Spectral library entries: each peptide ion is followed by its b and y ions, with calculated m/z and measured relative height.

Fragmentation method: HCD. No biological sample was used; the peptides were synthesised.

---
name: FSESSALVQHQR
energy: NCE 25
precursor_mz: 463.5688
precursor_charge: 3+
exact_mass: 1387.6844
ms2:
  - [1025.549, 3, "y9"]
  - [938.517, 3, "y8"]
  - [851.485, 4, "y7"]
  - [780.448, 8, "y6"]
  - [667.363, 17, "y5"]
  - [621.315, 100, "y11 2+"]
  - [577.799, 70, "y10 2+"]
  - [568.295, 21, "y4"]
  - [513.278, 42, "y9 2+"]
  - [469.762, 14, "y8 2+"]
  - [440.236, 11, "y3"]
  - [426.246, 7, "y7 2+"]
  - [390.727, 5, "y6 2+"]
  - [364.150, 1, "b3"]
  - [334.185, 3, "y5 2+"]
  - [303.178, 6, "y2"]
  - [235.108, 17, "b2"]
  - [175.119, 3, "y1"]

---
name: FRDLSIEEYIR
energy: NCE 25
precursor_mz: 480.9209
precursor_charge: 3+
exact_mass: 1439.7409
ms2:
  - [990.489, 4, "b8"]
  - [861.446, 13, "b7"]
  - [822.436, 7, "y6"]
  - [732.404, 53, "b6"]
  - [709.352, 98, "y5"]
  - [619.320, 100, "b5"]
  - [580.309, 87, "y4"]
  - [532.288, 10, "b4"]
  - [495.748, 2, "b8 2+"]
  - [451.266, 48, "y3"]
  - [431.227, 4, "b7 2+"]
  - [419.204, 3, "b3"]
  - [411.721, 7, "y6 2+"]
  - [366.706, 3, "b6 2+"]
  - [355.179, 4, "y5 2+"]
  - [310.164, 8, "b5 2+"]
  - [290.658, 1, "y4 2+"]
  - [288.203, 18, "y2"]
  - [226.137, 5, "y3 2+"]
  - [175.119, 27, "y1"]

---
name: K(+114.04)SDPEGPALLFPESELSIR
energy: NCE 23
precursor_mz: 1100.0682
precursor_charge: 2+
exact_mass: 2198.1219
ms2:
  - [1869.959, 2, "y17"]
  - [1754.932, 20, "y16"]
  - [1528.837, 19, "y14"]
  - [1495.743, 3, "b13"]
  - [1471.816, 12, "y13"]
  - [1303.726, 8, "y11"]
  - [1269.647, 52, "b11"]
  - [1190.642, 27, "y10"]
  - [1122.579, 50, "b10"]
  - [1077.557, 58, "y9"]
  - [1009.495, 27, "b9"]
  - [935.483, 14, "y17 2+"]
  - [930.489, 100, "y8"]
  - [896.411, 10, "b8"]
  - [877.970, 67, "y16 2+"]
  - [833.436, 2, "y7"]
  - [728.321, 20, "b6"]
  - [704.394, 8, "y6"]
  - [671.299, 28, "b5"]
  - [617.362, 3, "y5"]
  - [542.257, 2, "b4"]
  - [488.319, 6, "y4"]
  - [445.204, 57, "b3"]
  - [375.235, 9, "y3"]
  - [330.177, 6, "b2"]
  - [288.203, 4, "y2"]
  - [175.119, 14, "y1"]

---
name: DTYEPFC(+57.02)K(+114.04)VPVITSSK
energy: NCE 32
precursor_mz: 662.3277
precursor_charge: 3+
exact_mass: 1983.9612
ms2:
  - [1232.667, 4, "y10"]
  - [1155.478, 4, "b8"]
  - [1072.636, 4, "y9"]
  - [913.340, 2, "b7"]
  - [876.419, 2, "b14 2+"]
  - [830.498, 10, "y8"]
  - [803.419, 2, "y13 2+"]
  - [738.898, 34, "y12 2+"]
  - [731.430, 100, "y7"]
  - [690.371, 4, "y11 2+"]
  - [634.377, 8, "y6"]
  - [616.837, 4, "y10 2+"]
  - [578.242, 2, "b8 2+"]
  - [535.309, 18, "y5"]
  - [509.188, 4, "b4"]
  - [422.225, 18, "y4"]
  - [380.145, 5, "b3"]
  - [366.219, 13, "y7 2+"]
  - [321.177, 9, "y3"]
  - [234.145, 6, "y2"]
  - [217.082, 11, "b2"]
  - [147.113, 5, "y1"]

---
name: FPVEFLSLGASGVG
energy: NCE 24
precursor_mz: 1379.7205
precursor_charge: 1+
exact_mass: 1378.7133
ms2:
  - [1304.688, 100, "b13"]
  - [1205.620, 15, "b12"]
  - [1148.599, 22, "b11"]
  - [1061.567, 32, "b10"]
  - [1036.531, 4, "y11"]
  - [990.529, 12, "b9"]
  - [933.508, 30, "b8"]
  - [907.488, 6, "y10"]
  - [820.424, 16, "b7"]
  - [760.420, 5, "y9"]
  - [733.392, 31, "b6"]
  - [647.336, 8, "y8"]
  - [620.308, 6, "b5"]
  - [560.304, 5, "y7"]
  - [473.239, 6, "b4"]

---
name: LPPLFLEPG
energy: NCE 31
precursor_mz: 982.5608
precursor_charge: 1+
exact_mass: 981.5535
ms2:
  - [907.529, 2, "b8"]
  - [869.477, 41, "y8"]
  - [810.476, 91, "b7"]
  - [772.424, 3, "y7"]
  - [681.433, 56, "b6"]
  - [568.349, 100, "b5"]
  - [421.281, 29, "b4"]
  - [308.197, 74, "b3"]
  - [302.135, 2, "y3"]
  - [211.144, 45, "b2"]
  - [173.092, 10, "y2"]

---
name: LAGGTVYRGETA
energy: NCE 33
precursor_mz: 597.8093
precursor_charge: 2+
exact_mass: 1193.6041
ms2:
  - [1081.527, 39, "y11"]
  - [1010.490, 100, "y10"]
  - [1004.516, 7, "b10"]
  - [953.469, 13, "y9"]
  - [896.447, 13, "y8"]
  - [818.452, 2, "b8"]
  - [795.400, 22, "y7"]
  - [696.331, 34, "y6"]
  - [541.267, 1, "y11 2+"]
  - [533.268, 7, "y5"]
  - [502.762, 1, "b10 2+"]
  - [400.219, 2, "b5"]
  - [398.203, 2, "y7 2+"]
  - [299.171, 3, "b4"]
  - [242.150, 11, "b3"]
  - [191.103, 15, "y2"]
  - [185.128, 40, "b2"]